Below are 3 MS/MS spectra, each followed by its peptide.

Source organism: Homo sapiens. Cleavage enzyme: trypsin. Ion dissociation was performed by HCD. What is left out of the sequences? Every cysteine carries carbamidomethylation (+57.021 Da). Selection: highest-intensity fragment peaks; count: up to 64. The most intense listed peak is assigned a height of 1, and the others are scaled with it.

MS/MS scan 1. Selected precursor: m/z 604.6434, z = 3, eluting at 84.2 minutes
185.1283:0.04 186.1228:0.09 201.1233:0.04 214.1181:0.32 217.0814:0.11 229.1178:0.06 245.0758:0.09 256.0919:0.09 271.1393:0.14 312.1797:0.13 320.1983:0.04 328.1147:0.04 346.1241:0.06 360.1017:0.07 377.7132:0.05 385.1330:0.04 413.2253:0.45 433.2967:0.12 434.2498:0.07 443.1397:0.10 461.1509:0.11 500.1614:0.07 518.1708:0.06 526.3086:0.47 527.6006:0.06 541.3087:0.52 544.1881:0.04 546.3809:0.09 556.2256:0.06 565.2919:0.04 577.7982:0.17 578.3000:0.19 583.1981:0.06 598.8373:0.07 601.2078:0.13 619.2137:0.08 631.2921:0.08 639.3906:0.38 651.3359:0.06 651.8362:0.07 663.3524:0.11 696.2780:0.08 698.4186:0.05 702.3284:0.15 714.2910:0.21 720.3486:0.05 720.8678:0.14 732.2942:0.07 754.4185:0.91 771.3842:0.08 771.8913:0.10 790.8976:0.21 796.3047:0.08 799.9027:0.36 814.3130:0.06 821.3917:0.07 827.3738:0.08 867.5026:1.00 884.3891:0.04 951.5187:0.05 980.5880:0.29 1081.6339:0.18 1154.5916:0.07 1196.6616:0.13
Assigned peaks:
186.1228,a2
201.1233,int(ID-CO)
214.1181,b2
217.0814,int(TD)
229.1178,int(ID)
245.0758,int(DE)
271.1393,b3
312.1797,y2
320.1983,y5 2+
328.1147,int(TDE-H2O)
346.1241,int(TDE)
360.1017,int(DED)
377.7132,y6 2+
413.2253,y3
461.1509,int(TDED)
526.3086,y4
598.8373,y10 2+
639.3906,y5
663.3524,y11 2+
720.8678,y12 2+
754.4185,y6
790.8976,y14-H2O 2+
799.9027,y14 2+
814.3130,b8-H2O
867.5026,y7
980.5880,y8
1081.6339,y9
1196.6616,y10
Proposed peptide: [+43.0058]-GLGTDEDTIIDIITHR [99%]
Error: +1.2 ppm | Neutral mass: 1810.908 Da

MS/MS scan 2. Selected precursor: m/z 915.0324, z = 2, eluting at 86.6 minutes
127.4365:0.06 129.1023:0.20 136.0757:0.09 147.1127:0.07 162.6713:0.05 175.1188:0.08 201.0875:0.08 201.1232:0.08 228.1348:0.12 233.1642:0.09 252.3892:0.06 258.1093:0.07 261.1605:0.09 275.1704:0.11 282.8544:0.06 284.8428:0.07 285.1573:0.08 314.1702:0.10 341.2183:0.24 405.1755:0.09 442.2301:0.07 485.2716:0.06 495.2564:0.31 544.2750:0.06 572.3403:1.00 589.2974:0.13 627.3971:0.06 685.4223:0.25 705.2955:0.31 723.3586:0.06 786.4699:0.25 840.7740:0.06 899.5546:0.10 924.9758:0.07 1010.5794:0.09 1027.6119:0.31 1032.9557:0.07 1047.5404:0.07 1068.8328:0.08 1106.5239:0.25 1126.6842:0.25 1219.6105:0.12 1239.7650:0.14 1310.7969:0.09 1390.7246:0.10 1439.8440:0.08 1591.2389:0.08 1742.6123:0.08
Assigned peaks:
129.1023,y1-H2O
147.1127,y1
201.0875,int(EA)
201.1232,int(TV)
228.1348,int(VQ)
233.1642,a2
258.1093,int(QE)
261.1605,b2
275.1704,y2
314.1702,int(EAL)
341.2183,int(LVQ)
405.1755,int(FQE)
442.2301,int(QEAL)
572.3403,y5
589.2974,b5
685.4223,y6
786.4699,y7
899.5546,y8
1010.5794,y9-NH3
1027.6119,y9
1126.6842,y10
1239.7650,y11
1310.7969,y12
1439.8440,y13
Proposed peptide: IFQEALVQITLPTVQK isolated at M+1 [90%]
Neutral mass: 1828.050 Da (M+1 peak)

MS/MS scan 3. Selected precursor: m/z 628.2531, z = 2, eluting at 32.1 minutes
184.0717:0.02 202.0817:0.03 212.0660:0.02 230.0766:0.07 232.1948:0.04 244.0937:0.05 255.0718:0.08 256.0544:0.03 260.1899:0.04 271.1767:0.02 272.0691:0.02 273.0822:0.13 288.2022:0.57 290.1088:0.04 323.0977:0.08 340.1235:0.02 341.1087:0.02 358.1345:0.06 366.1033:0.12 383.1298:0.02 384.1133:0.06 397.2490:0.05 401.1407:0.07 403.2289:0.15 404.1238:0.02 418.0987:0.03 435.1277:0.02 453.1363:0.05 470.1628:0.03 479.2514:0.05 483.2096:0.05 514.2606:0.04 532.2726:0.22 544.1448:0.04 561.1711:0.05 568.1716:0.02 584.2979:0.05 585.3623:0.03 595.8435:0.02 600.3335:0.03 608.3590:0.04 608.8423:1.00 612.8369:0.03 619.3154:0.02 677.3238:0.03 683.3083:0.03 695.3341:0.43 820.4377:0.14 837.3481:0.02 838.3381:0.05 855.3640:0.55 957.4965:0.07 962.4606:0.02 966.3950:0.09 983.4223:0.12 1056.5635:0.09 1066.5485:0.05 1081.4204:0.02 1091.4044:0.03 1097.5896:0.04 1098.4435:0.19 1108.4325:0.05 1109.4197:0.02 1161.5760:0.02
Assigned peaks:
244.0937,int(DQ)
255.0718,b2-H2O
256.0544,b2-NH3
271.1767,y2-NH3
273.0822,b2
288.2022,y2
383.1298,b3-H2O
384.1133,b3-NH3
401.1407,b3
403.2289,y3
404.1238,int(DQC)
483.2096,y7-H2O 2+
514.2606,y4-H2O
532.2726,y4
544.1448,b4-NH3
561.1711,b4
568.1716,int(CYED)
677.3238,y5-H2O
695.3341,y5
837.3481,y6-H2O
838.3381,y6-NH3
855.3640,y6
966.3950,y7-NH3
983.4223,y7
1081.4204,y8-NH3
1098.4435,y8
Proposed peptide: [+43.0058]-NDQCYEDIR [99%]
Error: -1.5 ppm | Neutral mass: 1254.492 Da